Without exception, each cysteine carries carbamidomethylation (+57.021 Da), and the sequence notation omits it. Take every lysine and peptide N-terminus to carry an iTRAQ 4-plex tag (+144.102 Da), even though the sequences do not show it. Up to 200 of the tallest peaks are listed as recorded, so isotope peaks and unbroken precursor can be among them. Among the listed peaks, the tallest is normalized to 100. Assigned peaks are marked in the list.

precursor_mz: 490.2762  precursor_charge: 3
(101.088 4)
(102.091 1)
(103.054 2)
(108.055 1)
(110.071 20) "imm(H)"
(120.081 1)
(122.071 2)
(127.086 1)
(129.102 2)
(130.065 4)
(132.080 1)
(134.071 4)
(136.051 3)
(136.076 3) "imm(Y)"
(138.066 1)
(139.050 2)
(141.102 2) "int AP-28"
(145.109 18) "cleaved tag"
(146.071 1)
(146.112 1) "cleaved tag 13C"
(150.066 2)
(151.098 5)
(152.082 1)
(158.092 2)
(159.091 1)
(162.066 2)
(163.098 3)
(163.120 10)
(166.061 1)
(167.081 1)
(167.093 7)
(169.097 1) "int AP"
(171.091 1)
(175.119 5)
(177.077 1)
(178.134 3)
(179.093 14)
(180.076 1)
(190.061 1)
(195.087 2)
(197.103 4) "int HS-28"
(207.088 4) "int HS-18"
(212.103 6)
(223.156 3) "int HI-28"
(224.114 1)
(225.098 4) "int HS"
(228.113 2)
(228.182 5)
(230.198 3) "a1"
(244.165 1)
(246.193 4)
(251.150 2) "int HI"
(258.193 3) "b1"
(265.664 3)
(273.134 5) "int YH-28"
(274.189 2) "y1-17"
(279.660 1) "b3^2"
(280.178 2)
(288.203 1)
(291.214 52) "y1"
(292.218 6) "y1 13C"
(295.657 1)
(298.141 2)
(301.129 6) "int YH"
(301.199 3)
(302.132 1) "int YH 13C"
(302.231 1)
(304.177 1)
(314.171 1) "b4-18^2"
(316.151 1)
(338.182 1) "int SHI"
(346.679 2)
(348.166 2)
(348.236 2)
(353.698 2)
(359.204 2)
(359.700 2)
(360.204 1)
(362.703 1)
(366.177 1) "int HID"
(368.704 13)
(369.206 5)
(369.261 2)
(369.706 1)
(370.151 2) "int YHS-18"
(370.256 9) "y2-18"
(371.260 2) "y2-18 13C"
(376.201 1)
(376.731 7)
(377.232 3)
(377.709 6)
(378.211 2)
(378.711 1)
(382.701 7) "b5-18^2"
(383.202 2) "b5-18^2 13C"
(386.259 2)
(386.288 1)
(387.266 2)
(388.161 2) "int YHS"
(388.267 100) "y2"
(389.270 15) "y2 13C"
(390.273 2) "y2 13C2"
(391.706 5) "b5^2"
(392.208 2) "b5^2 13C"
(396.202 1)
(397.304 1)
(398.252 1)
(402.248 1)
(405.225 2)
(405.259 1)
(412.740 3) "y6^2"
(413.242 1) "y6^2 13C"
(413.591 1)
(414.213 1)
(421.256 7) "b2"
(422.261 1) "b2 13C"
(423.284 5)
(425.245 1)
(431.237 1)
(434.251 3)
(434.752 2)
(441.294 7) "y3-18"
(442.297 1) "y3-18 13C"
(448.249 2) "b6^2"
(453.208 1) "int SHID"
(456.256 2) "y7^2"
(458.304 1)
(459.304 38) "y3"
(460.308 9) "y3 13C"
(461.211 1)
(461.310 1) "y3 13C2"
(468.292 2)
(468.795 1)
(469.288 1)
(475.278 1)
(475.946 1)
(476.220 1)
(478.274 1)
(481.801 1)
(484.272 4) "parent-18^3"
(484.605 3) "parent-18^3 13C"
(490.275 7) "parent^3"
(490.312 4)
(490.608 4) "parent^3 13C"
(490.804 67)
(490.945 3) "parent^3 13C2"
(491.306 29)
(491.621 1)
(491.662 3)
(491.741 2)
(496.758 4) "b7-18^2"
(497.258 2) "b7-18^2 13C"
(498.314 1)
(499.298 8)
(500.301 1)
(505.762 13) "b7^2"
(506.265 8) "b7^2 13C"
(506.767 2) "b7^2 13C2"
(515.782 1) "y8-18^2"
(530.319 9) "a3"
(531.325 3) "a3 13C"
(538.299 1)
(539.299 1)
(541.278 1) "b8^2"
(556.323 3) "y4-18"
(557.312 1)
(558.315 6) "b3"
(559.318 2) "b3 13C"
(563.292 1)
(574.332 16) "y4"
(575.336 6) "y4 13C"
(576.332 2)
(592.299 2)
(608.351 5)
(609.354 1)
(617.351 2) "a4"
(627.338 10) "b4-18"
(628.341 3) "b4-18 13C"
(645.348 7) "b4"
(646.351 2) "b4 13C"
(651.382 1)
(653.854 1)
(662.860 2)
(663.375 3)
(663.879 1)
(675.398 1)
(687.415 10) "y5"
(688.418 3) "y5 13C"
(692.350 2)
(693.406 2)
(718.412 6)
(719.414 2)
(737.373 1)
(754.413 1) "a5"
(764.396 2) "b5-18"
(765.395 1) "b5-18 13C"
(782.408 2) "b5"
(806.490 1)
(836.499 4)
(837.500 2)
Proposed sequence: IYHSHIDAPK (confidence 99%)
Modifications: only the fixed ones | Monoisotopic mass: 1467.8078 Da | Precursor mass error: -0.7 ppm | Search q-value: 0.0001 | Organism: Homo sapiens | Measured neutral mass: 1467.807 Da | Residues the ladder does not order: none

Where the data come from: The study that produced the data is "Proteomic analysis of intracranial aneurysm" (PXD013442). The specimen is from Homo sapiens. Recorded for this sample: material: brain vessel tissue; groups in itraq mix: control and three intracranial aneurysm subgroups (pooled). Digest: trypsin. Acquisition details: instrument LTQ Orbitrap, fragmentation HCD.